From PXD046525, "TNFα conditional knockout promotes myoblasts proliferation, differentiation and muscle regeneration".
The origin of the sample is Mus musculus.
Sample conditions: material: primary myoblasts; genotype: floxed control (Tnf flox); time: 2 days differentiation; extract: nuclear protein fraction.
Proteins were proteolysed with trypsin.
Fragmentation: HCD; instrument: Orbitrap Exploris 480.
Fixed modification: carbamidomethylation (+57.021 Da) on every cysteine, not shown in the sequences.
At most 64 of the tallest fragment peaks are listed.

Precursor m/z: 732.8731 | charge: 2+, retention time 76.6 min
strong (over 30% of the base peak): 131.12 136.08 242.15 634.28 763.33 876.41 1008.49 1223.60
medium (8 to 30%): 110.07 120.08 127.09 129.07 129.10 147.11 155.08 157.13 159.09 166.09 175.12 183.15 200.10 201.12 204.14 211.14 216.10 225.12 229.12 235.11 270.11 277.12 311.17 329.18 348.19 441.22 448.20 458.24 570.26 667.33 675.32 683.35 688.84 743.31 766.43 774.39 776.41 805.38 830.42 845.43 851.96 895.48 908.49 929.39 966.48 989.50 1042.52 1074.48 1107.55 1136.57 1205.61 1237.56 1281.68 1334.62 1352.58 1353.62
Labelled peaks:
147.11	y1 +K
204.14	y2 +G
448.20	y4 +DE
634.28	y5 +W
763.33	y6 +E
876.41	y7 +L
989.50	y8 +I
1136.57	y9 +F
1223.60	y10 +S
242.15	b2 +IQ
329.18	b3 +S
129.10	y1-18
667.33	y11-18^2
225.12	b2-17
311.17	b3-18
458.24	b4-18
216.10	QS internal
235.11	SF internal
348.19	SFI internal
120.08	F immonium
159.09	W immonium
Ranking:
* IQSFILEWDEGK, 99%
Chemical formula: C68H101N15O21; Precursor mass error: +1.4 ppm; Explained intensity: 44%; Bonds covered: 9 of 11; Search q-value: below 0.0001; Source protein: Fibronectin type-III domain-containing protein 3A (Fndc3a, Q8BX90); Neutral mass: 1463.732 Da; Order not shown by the fragments: I1-Q2, D9-E10